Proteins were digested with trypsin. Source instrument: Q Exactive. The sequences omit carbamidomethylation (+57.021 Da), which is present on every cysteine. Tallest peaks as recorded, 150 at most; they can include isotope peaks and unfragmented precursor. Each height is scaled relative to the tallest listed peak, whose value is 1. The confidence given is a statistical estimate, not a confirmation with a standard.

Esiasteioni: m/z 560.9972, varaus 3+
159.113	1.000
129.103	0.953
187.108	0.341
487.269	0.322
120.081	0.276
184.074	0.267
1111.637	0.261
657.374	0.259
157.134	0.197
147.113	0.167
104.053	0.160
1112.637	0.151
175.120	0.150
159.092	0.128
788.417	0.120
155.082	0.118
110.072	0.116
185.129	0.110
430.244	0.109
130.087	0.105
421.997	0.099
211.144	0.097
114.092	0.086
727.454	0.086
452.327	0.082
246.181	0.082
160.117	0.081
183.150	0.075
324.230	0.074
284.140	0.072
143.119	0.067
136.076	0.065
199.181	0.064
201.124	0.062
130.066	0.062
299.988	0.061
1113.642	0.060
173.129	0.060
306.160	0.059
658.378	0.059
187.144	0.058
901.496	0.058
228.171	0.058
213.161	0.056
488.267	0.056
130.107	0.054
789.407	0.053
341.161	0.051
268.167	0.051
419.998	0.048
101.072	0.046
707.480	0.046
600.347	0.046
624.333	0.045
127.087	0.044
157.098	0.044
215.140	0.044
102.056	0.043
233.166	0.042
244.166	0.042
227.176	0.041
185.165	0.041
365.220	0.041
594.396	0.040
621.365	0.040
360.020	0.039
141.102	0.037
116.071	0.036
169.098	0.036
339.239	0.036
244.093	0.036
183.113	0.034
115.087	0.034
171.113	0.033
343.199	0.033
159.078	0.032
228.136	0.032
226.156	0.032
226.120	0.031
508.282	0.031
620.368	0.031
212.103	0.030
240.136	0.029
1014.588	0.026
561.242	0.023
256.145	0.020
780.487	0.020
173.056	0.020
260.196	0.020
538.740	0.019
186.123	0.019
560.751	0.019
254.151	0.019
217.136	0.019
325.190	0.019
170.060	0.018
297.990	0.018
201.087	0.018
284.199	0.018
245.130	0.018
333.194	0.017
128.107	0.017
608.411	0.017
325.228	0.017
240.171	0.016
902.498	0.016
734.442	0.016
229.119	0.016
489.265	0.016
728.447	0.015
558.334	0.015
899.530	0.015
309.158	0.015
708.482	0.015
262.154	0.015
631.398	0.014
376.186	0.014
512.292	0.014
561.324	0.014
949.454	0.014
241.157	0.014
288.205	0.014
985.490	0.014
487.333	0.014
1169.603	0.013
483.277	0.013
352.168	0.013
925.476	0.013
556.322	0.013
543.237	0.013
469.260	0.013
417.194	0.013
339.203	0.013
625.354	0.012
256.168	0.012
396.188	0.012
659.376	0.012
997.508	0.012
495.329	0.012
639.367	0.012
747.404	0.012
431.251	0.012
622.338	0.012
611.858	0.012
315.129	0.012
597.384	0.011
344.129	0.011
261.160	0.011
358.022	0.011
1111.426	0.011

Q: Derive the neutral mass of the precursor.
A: A neutral mass of 1679.970 Da follows from (m/z − 1.00728) × 3.

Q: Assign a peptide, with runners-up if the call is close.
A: SVVGVKPLLMGIGPWK (prob. 99%)

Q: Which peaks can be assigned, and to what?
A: 147.113 is y1, 333.194 is y2, 430.244 is y3, 487.269 is y4, 600.347 is y5, 657.374 is y6, 788.417 is y7, 901.496 is y8, 1014.588 is y9, 1111.637 is y10, 556.322 is y10++, 620.368 is y11++, 187.108 is b2, 343.199 is b4, 780.487 is b8, 129.103 is y1-H2O, 130.087 is y1-NH3, 469.260 is y4-H2O, 611.858 is y11-NH3++, 169.098 is b2-H2O, 268.167 is b3-H2O, 325.190 is b4-H2O, 159.113 is a2, 228.136 is GIG internal, 256.168 is VVG internal, 324.230 is PLL internal, 339.239 is KPL internal, 341.161 is GPW internal, 452.327 is KPLL internal, 512.292 is PLLMG internal, 104.053 is immonium M, 159.092 is immonium W, 130.107 is y1-H2O isotope, 160.117 is a2 isotope, 431.251 is y3 isotope, 658.378 is y6 isotope, 659.376 is y6 2nd isotope, 902.498 is y8 isotope, 1112.637 is y10 isotope, 1113.642 is y10 2nd isotope